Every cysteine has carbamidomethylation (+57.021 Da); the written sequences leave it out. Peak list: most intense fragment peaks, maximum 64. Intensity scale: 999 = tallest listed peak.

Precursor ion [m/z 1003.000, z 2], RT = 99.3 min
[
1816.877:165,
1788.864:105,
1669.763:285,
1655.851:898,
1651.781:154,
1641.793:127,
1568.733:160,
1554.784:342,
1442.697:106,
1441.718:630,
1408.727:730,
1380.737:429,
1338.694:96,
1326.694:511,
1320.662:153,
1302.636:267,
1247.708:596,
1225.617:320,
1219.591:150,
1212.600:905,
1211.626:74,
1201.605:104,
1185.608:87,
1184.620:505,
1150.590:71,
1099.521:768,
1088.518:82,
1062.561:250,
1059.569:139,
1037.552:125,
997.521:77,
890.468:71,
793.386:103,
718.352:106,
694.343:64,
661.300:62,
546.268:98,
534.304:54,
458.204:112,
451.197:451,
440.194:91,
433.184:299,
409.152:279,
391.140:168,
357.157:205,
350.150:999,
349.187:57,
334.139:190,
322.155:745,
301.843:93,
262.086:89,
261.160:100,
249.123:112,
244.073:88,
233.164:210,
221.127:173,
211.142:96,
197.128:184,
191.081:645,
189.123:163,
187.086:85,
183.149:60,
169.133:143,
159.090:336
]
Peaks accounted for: {"189.12": "y2 +LG", "793.39": "y7", "1062.56": "y9 +RL", "1225.62": "y10 +Y", "1326.69": "y11 +T", "1441.72": "y12 +D", "1554.78": "y13 +L", "1655.85": "y14 +T", "350.15": "b2 +YW", "451.20": "b3 +T", "1099.52": "b8", "1212.60": "b9 +L", "1408.73": "b11 +PV", "1568.73": "b12 +C", "1816.88": "b14 +TF", "433.18": "b3-18", "546.27": "b4-18", "661.30": "b5-18", "1651.78": "b13-18", "322.16": "a2", "1380.74": "a11", "169.13": "internal PV-28", "183.15": "internal LP-28", "197.13": "internal PV", "211.14": "internal LP", "221.13": "internal TF-28", "233.16": "internal FL-28", "244.07": "internal CT-18", "249.12": "internal TF", "261.16": "internal FL", "262.09": "internal CT", "357.16": "internal PVC", "409.15": "internal CTF", "458.20": "internal PVCT", "534.30": "internal TYRL", "159.09": "imm(W)"}
Proposed sequence: YWTLDTYRLPVCTFLG
Confidence: 0.99
PTMs: only the fixed ones; Formula: C95H137N21O25S; Calculated mass: 2003.9815 Da; Intensity explained: 71%; Bond coverage: 11 of 15; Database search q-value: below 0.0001; Protein: Arginine N-methyltransferase 2 (SMACR_08035, A0A8S8ZNS4); Residues: 419-434; Neutral mass: 2003.985 Da; Order not shown by the fragments: Y1-W2, P10-V11, T13-F14, L15-G16

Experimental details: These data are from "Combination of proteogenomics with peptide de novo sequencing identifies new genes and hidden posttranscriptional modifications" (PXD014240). Derived from Sordaria macrospora. Experimental condition: strain: R19027 (wild type); genotype: wild type; genome: PRJNA391581; material: mycelium; time: 7 days; medium: BMM liquid medium; method: trypsin digestion, pH 8. Enzyme used for proteolysis: trypsin.